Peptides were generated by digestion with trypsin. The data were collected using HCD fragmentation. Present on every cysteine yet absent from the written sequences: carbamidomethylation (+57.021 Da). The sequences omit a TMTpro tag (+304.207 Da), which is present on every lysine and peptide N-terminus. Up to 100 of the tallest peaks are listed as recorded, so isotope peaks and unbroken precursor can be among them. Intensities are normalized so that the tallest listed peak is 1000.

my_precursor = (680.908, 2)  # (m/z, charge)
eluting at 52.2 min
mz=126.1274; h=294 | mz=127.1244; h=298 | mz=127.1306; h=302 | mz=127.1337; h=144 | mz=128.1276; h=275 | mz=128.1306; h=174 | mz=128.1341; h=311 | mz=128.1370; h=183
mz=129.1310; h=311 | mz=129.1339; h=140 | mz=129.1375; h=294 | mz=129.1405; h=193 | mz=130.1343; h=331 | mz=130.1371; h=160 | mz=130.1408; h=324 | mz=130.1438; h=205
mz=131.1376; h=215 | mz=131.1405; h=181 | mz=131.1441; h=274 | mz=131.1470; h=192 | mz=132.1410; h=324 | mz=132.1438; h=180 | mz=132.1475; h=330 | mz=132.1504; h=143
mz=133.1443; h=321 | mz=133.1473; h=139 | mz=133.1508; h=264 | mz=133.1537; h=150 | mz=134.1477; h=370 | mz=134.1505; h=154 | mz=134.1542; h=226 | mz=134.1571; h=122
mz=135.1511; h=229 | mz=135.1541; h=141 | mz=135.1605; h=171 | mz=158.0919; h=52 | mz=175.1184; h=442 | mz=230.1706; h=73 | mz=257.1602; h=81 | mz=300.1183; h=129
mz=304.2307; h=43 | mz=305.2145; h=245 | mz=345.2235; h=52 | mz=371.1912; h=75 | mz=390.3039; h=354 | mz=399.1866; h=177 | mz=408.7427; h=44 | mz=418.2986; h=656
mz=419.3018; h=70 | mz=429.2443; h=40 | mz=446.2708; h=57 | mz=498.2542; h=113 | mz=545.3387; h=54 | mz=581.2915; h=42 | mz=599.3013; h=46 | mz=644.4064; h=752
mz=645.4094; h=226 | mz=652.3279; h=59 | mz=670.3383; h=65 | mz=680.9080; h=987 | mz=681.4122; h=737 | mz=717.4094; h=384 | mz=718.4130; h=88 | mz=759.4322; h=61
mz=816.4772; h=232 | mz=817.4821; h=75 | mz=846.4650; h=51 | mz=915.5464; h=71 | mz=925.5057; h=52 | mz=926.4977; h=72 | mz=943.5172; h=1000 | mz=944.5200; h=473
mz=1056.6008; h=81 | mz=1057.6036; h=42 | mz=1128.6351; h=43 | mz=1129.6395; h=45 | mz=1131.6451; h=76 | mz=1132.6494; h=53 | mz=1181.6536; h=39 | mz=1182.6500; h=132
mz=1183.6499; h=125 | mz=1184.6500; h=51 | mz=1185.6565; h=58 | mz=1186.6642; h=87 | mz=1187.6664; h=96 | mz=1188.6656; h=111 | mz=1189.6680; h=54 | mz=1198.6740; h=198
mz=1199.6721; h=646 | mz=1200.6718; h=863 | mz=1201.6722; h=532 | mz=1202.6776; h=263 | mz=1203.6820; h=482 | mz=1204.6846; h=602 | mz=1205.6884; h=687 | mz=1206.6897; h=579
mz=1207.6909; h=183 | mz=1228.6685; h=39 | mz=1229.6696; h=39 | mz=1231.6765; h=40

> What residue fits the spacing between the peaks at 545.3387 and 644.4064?
Here the gap is 99.0677, a match for valine (V) with its residue mass of 99.0684.

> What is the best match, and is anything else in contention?
  LPSDVVTAVR - very high, 99%

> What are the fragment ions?
943.5172 -> y9 | 680.9080 -> parent++ | 644.4064 -> y6 | 681.4122 -> parent++ isotope | 418.2986 -> b1 | 944.5200 -> y9 isotope | 175.1184 -> y1 | 717.4094 -> b4 | 134.1477 -> reporter | 390.3039 -> a1 | 130.1343 -> reporter | 132.1475 -> reporter | 132.1410 -> reporter | 130.1408 -> reporter | 133.1443 -> reporter | 128.1341 -> reporter | 129.1310 -> reporter | 127.1306 -> reporter | 127.1244 -> reporter | 126.1274 -> reporter | 129.1375 -> reporter | 128.1276 -> reporter | 131.1441 -> reporter | 133.1508 -> reporter | 305.2145 -> whole tag | 816.4772 -> b5 | 135.1511 -> reporter | 645.4094 -> y6 isotope | 134.1542 -> reporter | 131.1376 -> reporter | 130.1438 -> reporter | 129.1405 -> reporter | 131.1470 -> reporter | 128.1370 -> reporter | 131.1405 -> reporter | 132.1438 -> reporter | 399.1866 -> internal PSDV | 128.1306 -> reporter | 135.1605 -> reporter | 130.1371 -> reporter | 134.1505 -> reporter | 133.1537 -> reporter | 127.1337 -> reporter | 132.1504 -> reporter | 135.1541 -> reporter | 129.1339 -> reporter | 133.1473 -> reporter | 300.1183 -> internal PSD | 134.1571 -> reporter | 498.2542 -> internal PSDVV | 718.4130 -> b4 isotope | 257.1602 -> y2-NH3 | 817.4821 -> b5 isotope | 926.4977 -> y9-NH3 | 915.5464 -> b6 | 419.3018 -> b1 isotope | 759.4322 -> y7 | 446.2708 -> y4 | 545.3387 -> y5 | 158.0919 -> y1-NH3 | 925.5057 -> y9-H2O | 345.2235 -> y3 | 846.4650 -> y8 | 599.3013 -> internal PSDVVT | 429.2443 -> y4-NH3